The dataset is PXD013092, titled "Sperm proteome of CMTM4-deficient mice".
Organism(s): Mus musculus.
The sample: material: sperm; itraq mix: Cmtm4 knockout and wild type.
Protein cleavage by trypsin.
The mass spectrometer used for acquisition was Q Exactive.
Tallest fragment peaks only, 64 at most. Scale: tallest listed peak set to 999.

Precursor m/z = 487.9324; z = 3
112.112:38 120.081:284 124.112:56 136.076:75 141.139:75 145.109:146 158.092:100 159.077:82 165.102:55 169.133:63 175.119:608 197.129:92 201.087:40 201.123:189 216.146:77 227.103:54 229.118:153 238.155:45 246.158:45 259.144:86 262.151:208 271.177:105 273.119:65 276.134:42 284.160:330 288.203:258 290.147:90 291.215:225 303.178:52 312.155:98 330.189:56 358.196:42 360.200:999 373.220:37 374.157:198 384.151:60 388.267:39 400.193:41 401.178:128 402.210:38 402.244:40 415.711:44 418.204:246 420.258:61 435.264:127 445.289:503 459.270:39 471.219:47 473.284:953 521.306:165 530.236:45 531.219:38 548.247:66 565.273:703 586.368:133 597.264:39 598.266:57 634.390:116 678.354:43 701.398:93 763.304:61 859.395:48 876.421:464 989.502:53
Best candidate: (+144.10)-ASGIIDT(-18.01)LFQDR
Estimated confidence: good
Lower-ranked matches: (+144.10)-ASGIID(-18.01)TLFQDR, speculative
Calculated mass: 1460.7745 Da
Backbone bonds with an ion: 11 of 11
Neutral mass: 1460.775 Da
Interpreted peaks under the best match: immonium F 120.081 | cleaved tag 145.109 | y1-NH3 158.092 | T(-18.01)L-CO internal 169.133 | y1 175.119 | T(-18.01)L internal 197.129 | ID-CO internal 201.123 | b1 216.146 | ID internal 229.118 | y2-NH3 273.119 | FQ internal 276.134 | y2 290.147 | b2 303.178 | IDT(-18.01) internal 312.155 | b3 360.200 | y3-H2O 400.193 | y3-NH3 401.178 | y3 418.204 | a4 445.289 | b4 473.284 | y4-NH3 548.247 | y4 565.273 | b5 586.368 | y5 678.354 | b6 701.398 | y7-NH3 859.395 | y7 876.421 | y8 989.502